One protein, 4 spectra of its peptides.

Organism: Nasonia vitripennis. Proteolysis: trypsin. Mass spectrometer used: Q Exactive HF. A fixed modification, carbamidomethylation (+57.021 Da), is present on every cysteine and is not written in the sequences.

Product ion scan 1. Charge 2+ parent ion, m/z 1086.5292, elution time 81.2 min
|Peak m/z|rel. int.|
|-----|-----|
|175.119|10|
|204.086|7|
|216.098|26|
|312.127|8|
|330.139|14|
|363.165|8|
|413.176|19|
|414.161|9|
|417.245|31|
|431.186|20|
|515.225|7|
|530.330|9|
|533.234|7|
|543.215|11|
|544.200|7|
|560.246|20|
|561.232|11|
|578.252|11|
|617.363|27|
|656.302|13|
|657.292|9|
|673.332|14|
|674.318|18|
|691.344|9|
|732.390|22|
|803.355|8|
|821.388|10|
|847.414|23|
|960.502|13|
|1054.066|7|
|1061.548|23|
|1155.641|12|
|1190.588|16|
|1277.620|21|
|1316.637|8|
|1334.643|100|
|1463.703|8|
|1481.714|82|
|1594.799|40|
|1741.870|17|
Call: TNNTFLFGSETLDDSIGNVK (very high, 98%)
Assigned peaks: 1334.643 = y13, 1481.714 = y14, 1594.799 = y15, 417.245 = y4, 617.363 = y6, 216.098 = b2, 847.414 = y8, 1061.548 = y10, 732.390 = y7, 1277.620 = y12, 560.246 = b5-H2O, 431.186 = b4, 413.176 = b4-H2O, 674.318 = b6-NH3, 1741.870 = y16, 1190.588 = y11, 330.139 = b3, 673.332 = b6-H2O, 960.502 = y9, 578.252 = b5, 561.232 = b5-NH3, 821.388 = b7-NH3, 414.161 = b4-NH3, 530.330 = y5, 691.344 = b6, 1463.703 = y14-H2O, 1316.637 = y13-H2O, 363.165 = int NTF, 312.127 = b3-H2O

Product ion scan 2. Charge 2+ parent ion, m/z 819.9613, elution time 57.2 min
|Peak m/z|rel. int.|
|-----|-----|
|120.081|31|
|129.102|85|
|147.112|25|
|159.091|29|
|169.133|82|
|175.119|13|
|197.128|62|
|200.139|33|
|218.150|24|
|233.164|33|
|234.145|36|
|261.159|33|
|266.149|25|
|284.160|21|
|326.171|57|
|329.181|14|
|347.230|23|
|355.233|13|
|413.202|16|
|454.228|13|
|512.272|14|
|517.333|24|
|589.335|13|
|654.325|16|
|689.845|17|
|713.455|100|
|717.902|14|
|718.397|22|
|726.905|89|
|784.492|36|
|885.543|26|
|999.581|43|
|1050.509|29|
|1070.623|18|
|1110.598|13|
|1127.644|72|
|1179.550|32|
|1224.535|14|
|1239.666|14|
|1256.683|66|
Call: VSPVEGANTAPVGLISK (high, 90%)
Assigned peaks: 713.455 = y7, 726.905 = y15 2+, 129.102 = y1-H2O, 169.133 = int PV-CO, 1127.644 = y12, 1256.683 = y13, 197.128 = int PV, 326.171 = int PVE, 999.581 = y10, 784.492 = y8, 234.145 = y2, 885.543 = y9, 147.112 = y1, 266.149 = b3-H2O, 517.333 = y5, 347.230 = y3, 718.397 = y15-NH3 2+, 284.160 = b3, 1070.623 = y11, 413.202 = int SPVE, 717.902 = y15-H2O 2+, 512.272 = b5, 1239.666 = y13-NH3, 454.228 = int PVEGA

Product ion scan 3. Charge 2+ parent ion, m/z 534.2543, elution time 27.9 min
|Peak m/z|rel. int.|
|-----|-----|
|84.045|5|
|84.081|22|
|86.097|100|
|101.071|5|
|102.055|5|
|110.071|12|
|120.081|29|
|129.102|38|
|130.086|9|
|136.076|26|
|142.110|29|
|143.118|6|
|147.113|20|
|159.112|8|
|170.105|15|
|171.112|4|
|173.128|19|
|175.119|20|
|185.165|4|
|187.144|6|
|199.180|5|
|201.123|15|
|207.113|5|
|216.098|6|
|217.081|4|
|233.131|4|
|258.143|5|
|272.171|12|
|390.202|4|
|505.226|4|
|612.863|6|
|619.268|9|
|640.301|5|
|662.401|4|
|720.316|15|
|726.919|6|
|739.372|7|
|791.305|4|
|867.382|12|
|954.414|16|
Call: ISFTNDNEK (very high, 99%)
Assigned peaks: 86.097 = immonium L/I, 129.102 = y1-H2O, 120.081 = immonium F, 84.081 = immonium K-NH3, 147.113 = y1, 173.128 = a2, 954.414 = y8, 201.123 = b2, 720.316 = y6, 867.382 = y7, 130.086 = y1-NH3, 619.268 = y5, 216.098 = int TN, 102.055 = immonium E, 84.045 = immonium E-H2O, 258.143 = y2-H2O, 505.226 = y4, 390.202 = y3

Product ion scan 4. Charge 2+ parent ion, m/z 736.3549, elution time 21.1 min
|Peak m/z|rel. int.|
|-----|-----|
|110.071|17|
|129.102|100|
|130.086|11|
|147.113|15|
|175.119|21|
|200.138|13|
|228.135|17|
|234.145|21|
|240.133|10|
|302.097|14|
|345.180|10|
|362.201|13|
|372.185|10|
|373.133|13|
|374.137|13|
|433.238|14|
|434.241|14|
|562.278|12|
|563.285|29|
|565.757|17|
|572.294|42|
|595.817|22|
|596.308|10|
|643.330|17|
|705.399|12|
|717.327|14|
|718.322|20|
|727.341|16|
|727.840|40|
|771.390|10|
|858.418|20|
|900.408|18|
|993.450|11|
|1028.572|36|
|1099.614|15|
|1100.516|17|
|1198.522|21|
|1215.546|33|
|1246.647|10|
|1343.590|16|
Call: KQDNQSQAPWNR (very high, 99%)
Assigned peaks: 572.294 = y4, 727.840 = precursor-NH3 2+, 1215.546 = y10, 1198.522 = y10-NH3, 175.119 = y1, 858.418 = y7, 900.408 = b8, 1100.516 = y9, 643.330 = y5, 727.341 = precursor-H2O 2+, 1343.590 = y11, 771.390 = y6, 240.133 = b2-NH3, 372.185 = b3

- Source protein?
  Methyltransferase domain-containing protein (A0A7M7QCV2).